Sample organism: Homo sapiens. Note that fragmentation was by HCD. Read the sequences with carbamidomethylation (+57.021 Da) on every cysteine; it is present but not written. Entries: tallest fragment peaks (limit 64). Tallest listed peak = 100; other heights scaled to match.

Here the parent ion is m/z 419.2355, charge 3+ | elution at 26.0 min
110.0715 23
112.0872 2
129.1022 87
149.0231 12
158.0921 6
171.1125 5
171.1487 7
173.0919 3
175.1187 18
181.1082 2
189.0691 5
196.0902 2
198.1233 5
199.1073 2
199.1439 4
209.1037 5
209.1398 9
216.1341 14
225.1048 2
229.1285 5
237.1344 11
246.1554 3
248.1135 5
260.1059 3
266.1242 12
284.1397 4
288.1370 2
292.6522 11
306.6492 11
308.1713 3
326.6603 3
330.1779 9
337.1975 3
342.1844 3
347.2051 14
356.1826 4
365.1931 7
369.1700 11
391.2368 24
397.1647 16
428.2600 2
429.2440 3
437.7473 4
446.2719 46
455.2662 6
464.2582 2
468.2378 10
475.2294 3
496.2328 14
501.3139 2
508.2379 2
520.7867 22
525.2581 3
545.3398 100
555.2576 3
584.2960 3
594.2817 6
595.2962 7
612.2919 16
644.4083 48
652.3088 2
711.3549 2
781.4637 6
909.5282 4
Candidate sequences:
#1 AKM(ox)GAHVVVTAR [very high, 98%]
PTMs: oxidation on M3
Elemental formula: C53H94N18O15S
Precursor error: -1.6 ppm
Protein: 11-beta-hydroxysteroid dehydrogenase 1 (HSD11B1, P28845)
Position in protein: 55-66
Organism: Homo sapiens
Measured neutral mass: 1254.685 Da
Residues the ladder does not order: A1-M3, G4-A5
Interpreted peaks:
ion	m/z
y5	545.3398
y6	644.4083
y4	446.2719
y7 2+	391.2368
Imm-H	110.0715
y1	175.1187
b6	612.2919
y3	347.2051
GAH internal	266.1242
b6 2+	306.6492
HV internal	237.1344
y3-NH3	330.1779
HV-CO internal	209.1398
VV-CO internal	171.1487
GAHV internal	365.1931
y1-NH3	158.0921
b6-H2O	594.2817
y9 2+	455.2662
y7	781.4637
AH internal	209.1037
y2-NH3	229.1285
VV internal	199.1439
b7 2+	356.1826
y9	909.5282
y2	246.1554
a6	584.2960
TA internal	173.0919
y4-NH3	429.2440
AHV internal	308.1713
b5	475.2294
b7	711.3549
AH-CO internal	181.1082
y4-H2O	428.2600
Imm-R-NH3	112.0872